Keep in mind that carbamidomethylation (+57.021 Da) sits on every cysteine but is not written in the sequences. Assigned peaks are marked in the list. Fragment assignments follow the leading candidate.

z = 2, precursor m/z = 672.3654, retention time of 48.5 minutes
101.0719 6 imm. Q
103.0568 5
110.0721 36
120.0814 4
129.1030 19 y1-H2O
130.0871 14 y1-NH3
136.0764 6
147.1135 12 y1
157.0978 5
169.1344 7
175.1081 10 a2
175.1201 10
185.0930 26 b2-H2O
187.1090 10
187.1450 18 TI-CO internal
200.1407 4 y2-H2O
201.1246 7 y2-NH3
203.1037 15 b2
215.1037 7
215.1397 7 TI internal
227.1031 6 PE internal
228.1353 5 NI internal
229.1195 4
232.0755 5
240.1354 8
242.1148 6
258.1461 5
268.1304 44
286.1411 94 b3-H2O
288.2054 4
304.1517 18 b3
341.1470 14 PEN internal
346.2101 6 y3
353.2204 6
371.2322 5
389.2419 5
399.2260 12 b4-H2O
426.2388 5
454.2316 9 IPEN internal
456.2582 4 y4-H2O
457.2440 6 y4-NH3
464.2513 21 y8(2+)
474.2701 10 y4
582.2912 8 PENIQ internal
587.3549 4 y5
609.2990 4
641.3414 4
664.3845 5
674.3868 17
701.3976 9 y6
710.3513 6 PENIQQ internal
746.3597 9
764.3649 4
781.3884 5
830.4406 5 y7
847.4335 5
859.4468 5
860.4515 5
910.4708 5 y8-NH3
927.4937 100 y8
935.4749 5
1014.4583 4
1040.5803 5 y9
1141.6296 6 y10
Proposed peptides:
1) TTTIPENIQQAK [0.99]
Modified residues: none | Elemental formula: C57H98N16O21 | Monoisotopic mass: 1342.7092 Da | Mass error: +5.2 ppm | Share of listed intensity explained: 65% | Bond coverage: 9 of 11 | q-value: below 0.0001 | Protein's organism: Candida albicans

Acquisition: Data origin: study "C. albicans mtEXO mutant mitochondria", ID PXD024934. The sample is from Candida albicans. Experimental condition: material: isolated mitochondria; extract: FASP trypsin digest. Proteins were proteolysed with trypsin. Fragmentation was carried out by HCD, with LTQ Orbitrap Elite as the instrument.